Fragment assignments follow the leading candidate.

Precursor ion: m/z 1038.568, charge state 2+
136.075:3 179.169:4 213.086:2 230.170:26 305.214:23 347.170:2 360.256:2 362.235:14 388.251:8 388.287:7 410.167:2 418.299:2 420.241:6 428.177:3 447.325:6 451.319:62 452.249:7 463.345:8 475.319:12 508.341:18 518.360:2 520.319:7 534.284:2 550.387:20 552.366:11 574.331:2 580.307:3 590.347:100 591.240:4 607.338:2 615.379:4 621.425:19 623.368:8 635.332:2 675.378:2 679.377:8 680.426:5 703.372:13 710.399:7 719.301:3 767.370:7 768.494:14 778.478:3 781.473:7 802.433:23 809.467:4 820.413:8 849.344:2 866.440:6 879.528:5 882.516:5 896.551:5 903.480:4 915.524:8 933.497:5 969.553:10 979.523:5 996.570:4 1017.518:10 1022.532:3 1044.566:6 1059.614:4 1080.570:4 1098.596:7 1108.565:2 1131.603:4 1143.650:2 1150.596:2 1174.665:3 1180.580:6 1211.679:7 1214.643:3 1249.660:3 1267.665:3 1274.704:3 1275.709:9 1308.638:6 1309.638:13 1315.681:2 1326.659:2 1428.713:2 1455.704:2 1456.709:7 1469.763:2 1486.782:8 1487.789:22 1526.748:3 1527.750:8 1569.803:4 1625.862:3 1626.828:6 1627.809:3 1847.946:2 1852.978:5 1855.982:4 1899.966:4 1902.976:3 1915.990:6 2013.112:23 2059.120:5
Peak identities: immonium Y 136.075, internal DP 213.086, whole tag 305.214, internal QFA 347.170, b1 362.235, internal PDTN 428.177, a2 447.325, y1 451.319, b2 475.319, y2 550.387, b3 590.347, internal PDTNY 591.240, y3 621.425, internal PDTNYQ 719.301, y4 768.494, b5 802.433, y5-NH3 879.528, y5 896.551, b6 903.480, b7 1017.518, y6 1059.614, b8 1180.580, y8 1274.704, b9 1308.638, b10 1455.704, y10-NH3 1469.763, y10 1486.782, b11 1526.748
Possible identities:
  [TMTpro]-GLDPDTNYQFAVK[TMTpro], probability 0.99
Modified residues: a TMTpro tag on the N-terminus and a TMTpro tag on K13
Formula: C82[13C]14H148N18[15N]4O28
Theoretical neutral mass: 2075.1185 Da
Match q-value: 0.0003
Source protein: Pikachurin (Egflam, Q4VBE4)

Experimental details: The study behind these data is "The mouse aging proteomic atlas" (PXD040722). Organism(s): Mus musculus. Recorded for this sample: strain: C57BL/6J; genotype: wild type; mixed in run: ages 6, 15, 24 and 30 months. Protease used: trypsin. Instrument: Orbitrap Fusion Lumos.